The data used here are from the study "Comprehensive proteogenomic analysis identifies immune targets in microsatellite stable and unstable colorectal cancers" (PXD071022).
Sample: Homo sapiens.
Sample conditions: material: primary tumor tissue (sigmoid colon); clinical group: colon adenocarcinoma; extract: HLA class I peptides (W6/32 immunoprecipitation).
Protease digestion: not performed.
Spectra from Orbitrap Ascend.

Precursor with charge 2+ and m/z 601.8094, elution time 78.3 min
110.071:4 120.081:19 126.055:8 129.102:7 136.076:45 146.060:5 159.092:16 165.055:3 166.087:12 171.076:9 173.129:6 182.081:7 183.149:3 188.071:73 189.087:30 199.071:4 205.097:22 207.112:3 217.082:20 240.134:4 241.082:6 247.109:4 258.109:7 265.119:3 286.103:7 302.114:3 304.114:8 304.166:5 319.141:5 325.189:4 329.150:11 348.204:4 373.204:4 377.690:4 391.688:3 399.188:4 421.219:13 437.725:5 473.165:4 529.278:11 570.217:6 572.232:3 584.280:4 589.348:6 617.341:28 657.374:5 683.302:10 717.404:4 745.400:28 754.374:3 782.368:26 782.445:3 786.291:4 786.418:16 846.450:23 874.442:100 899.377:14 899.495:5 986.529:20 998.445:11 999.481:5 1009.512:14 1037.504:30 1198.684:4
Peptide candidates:
1. SESLEKPLNW (high, 99%)
Modified residues: none | Chemical formula: C54H83N13O18 | Calculated monoisotopic mass: 1201.5979 Da | Bonds covered: 7 of 9 | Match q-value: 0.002 | Source protein: Phospholipase ABHD3 (ABHD3, Q8WU67) | Position in protein: 255-264 | Species: Homo sapiens | Precursor neutral mass: 1201.604 Da | Residues whose order the peaks leave open: S1-E2, P7-L8
Peak annotations:
110.071 4 n/a
120.081 19 n/a
126.055 8 n/a
129.102 7 n/a
136.076 45 n/a
146.060 5 n/a
159.092 16 immonium W
165.055 3 n/a
166.087 12 n/a
171.076 9 n/a
173.129 6 n/a
182.081 7 n/a
183.149 3 n/a
188.071 73 n/a
189.087 30 a2
199.071 4 b2-18
205.097 22 y1
207.112 3 n/a
217.082 20 b2
240.134 4 n/a
241.082 6 n/a
247.109 4 n/a
258.109 7 n/a
265.119 3 n/a
286.103 7 b3-18
302.114 3 y2-17
304.114 8 b3
304.166 5 n/a
319.141 5 y2
325.189 4 int(PLN)
329.150 11 n/a
348.204 4 n/a
373.204 4 n/a
377.690 4 n/a
391.688 3 n/a
399.188 4 b4-18
421.219 13 n/a
437.725 5 n/a
473.165 4 n/a
529.278 11 y4
570.217 6 n/a
572.232 3 n/a
584.280 4 n/a
589.348 6 n/a
617.341 28 n/a
657.374 5 y5
683.302 10 n/a
717.404 4 n/a
745.400 28 n/a
754.374 3 n/a
782.368 26 n/a
782.445 3 n/a
786.291 4 n/a
786.418 16 y6
846.450 23 n/a
874.442 100 n/a
899.377 14 n/a
899.495 5 y7
986.529 20 y8
998.445 11 n/a
999.481 5 n/a
1009.512 14 n/a
1037.504 30 n/a
1198.684 4 n/a
Probably co-isolated: RTYPVQEYF/2 at m/z 601.80, with y1 166.087, y2 329.150, b3 421.219, b5 617.341, b6 745.400, y6 782.368, b7 874.442, b8 1037.504